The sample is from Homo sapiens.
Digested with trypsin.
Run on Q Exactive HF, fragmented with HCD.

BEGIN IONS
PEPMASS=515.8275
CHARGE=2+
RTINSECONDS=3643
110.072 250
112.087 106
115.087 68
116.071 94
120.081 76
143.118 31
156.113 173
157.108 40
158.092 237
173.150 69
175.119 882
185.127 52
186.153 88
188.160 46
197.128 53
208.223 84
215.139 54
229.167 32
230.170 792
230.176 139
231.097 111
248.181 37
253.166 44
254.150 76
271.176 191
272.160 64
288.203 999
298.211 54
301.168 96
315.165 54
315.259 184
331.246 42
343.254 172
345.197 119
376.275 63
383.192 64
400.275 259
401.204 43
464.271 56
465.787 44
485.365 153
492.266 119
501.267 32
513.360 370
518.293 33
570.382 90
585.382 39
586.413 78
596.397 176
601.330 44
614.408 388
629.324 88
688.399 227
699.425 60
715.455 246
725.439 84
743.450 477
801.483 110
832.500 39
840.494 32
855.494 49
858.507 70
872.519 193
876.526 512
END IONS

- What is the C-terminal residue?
  The residue is arginine (R).

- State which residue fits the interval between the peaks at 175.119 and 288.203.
  Delta = 113.084; match: leucine or isoleucine (L/I) (residue mass 113.084).

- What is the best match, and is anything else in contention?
  [TMT6plex]-LGLTEIR
Match confidence: 0.95
Lower-ranked matches: nothing close

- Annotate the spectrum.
  112.087: immonium R-NH3, 157.108: y1-H2O, 158.092: y1-NH3, 175.119: y1, 197.128: int LT-H2O, 215.139: int LT, 230.170: whole tag, 231.097: int TE, 254.150: int GLT-H2O, 271.176: y2-NH3, 272.160: int GLT, 288.203: y2, 315.259: a1, 343.254: b1, 400.275: b2, 401.204: int GLTE, 485.365: a3, 501.267: y4-NH3, 513.360: b3, 518.293: y4, 586.413: a4, 596.397: b4-H2O, 614.408: b4, 688.399: y6, 715.455: a5, 725.439: b5-H2O, 743.450: b5

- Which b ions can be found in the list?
  b1, b2, b3, b4 and b5.

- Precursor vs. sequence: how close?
  theoretical_mz=515.8265; error=+1.9 ppm.

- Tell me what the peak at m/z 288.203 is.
  The ion observed at m/z 288.203 is y2. It represents the last 2 residues (IR), charge 1+.